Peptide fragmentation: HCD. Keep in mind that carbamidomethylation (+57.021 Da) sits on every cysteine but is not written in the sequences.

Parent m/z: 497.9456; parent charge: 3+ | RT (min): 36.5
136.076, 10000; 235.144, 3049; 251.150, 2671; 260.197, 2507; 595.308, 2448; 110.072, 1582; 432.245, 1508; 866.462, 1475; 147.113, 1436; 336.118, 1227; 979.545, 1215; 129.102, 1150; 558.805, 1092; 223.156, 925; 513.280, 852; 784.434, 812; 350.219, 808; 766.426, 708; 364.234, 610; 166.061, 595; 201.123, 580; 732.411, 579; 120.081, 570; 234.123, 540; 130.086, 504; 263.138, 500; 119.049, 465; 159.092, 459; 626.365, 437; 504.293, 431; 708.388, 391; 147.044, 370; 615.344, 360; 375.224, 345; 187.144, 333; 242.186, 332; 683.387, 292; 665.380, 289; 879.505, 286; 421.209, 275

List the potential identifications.
* YVLHIGTIYGDLK - 0.99

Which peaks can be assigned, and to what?
136.076 -> imm Y; 235.144 -> a_2; 251.150 -> internal LH; 260.197 -> y_2; 595.308 -> y_5; 110.072 -> imm H; 432.245 -> y_4; 866.462 -> y_8; 147.113 -> y_1; 336.118 -> internal YGD; 979.545 -> y_9; 129.102 -> y_1-H2O; 558.805 -> y_10++; 223.156 -> internal LH-CO; 513.280 -> b_4; 784.434 -> b_7; 350.219 -> internal VLH; 766.426 -> b_7-H2O; 364.234 -> internal LHI; 130.086 -> y_1-NH3; 263.138 -> b_2; 626.365 -> b_5; 708.388 -> y_6; 615.344 -> y_11++; 375.224 -> y_3; 242.186 -> y_2-H2O; 683.387 -> b_6; 665.380 -> b_6-H2O; 879.505 -> b_8-H2O

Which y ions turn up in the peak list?
y1, y2, y3, y4, y5, y6, y8, y9, y10 and y11.

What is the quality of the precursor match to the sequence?
Computed m/z 497.9450, giving +1.1 ppm error.

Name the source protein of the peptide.
Alanine--tRNA ligase, cytoplasmic (AARS1, P49588), residues 572 to 584.